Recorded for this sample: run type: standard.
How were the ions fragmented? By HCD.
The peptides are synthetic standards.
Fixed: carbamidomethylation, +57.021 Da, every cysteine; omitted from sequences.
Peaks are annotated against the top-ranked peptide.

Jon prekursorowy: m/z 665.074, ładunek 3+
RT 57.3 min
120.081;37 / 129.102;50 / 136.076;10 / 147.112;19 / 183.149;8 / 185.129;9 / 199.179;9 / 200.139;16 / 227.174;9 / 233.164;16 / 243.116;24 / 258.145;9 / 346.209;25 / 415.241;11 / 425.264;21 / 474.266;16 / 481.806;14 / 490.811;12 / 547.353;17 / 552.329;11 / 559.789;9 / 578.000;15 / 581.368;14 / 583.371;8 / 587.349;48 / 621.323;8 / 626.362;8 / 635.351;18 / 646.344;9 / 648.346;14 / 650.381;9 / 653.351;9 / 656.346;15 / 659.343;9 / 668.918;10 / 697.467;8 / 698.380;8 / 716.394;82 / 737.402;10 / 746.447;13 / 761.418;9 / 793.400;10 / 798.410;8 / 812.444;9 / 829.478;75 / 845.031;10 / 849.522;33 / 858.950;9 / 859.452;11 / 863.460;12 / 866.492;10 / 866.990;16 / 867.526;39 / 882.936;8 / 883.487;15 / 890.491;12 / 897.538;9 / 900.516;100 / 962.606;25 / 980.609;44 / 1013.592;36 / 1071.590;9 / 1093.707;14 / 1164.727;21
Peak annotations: 147.112 [y1 +K], 346.209 [y3 +AQ], 474.266 [y4 +Q], 587.349 [y5 +I], 716.394 [y6 +E], 829.478 [y7 +L], 415.241 [y7(2+)], 900.516 [y8 +A], 1013.592 [y9 +I], 897.538 [y17(2+)], 200.139 [b2 +AK], 867.526 [b9], 980.609 [b10 +I], 490.811 [b10(2+)], 1093.707 [b11 +I], 547.353 [b11(2+)], 1164.727 [b12 +A], 129.102 [y1-18], 258.145 [y2-17], 698.380 [y6-18], 812.444 [y7-17], 883.487 [y8-17], 650.381 [b7-17], 849.522 [b9-18], 425.264 [b9-18(2+)], 962.606 [b10-18], 481.806 [b10-18(2+)], 185.129 [int LA], 199.179 [int II-28], 227.174 [int II], 581.368 [int PSVLAL]
First choice: AKPSVLALSIIALEIQAQK
Probability correct: 99%
Other candidates: nothing close
Modified residues: none; Elemental formula: C91H161N23O26; Matched intensity: 67%; Bonds covered: 10 of 18; Measured neutral mass: 1992.200 Da